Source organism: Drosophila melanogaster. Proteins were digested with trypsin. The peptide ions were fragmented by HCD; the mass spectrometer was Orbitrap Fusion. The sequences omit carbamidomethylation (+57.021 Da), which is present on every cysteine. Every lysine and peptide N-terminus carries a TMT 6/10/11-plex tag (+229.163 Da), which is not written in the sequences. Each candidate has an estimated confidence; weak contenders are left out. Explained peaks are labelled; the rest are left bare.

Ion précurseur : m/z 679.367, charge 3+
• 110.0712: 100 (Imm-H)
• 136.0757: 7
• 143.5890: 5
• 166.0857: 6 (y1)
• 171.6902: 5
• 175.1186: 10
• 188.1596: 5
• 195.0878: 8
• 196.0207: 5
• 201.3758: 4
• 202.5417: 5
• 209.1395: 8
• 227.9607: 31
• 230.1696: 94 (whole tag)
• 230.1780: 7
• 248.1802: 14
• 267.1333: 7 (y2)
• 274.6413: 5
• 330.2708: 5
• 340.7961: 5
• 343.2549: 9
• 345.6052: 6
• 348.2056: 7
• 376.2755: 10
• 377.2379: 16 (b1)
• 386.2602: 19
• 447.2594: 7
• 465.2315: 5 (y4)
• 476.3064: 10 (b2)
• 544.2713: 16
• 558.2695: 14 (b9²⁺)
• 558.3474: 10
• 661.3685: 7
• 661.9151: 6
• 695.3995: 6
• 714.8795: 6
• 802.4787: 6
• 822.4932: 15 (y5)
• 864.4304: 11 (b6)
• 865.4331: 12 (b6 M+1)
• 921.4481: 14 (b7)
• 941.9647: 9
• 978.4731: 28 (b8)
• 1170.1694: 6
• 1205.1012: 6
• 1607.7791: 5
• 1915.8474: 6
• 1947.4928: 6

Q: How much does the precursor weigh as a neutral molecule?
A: 2035.079 Da, found by subtracting 1.00728 from the m/z and multiplying the difference by 3.

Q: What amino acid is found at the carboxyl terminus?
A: F (phenylalanine).

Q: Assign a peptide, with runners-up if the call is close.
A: FVSEGDGGHVKPTTF, probability 99%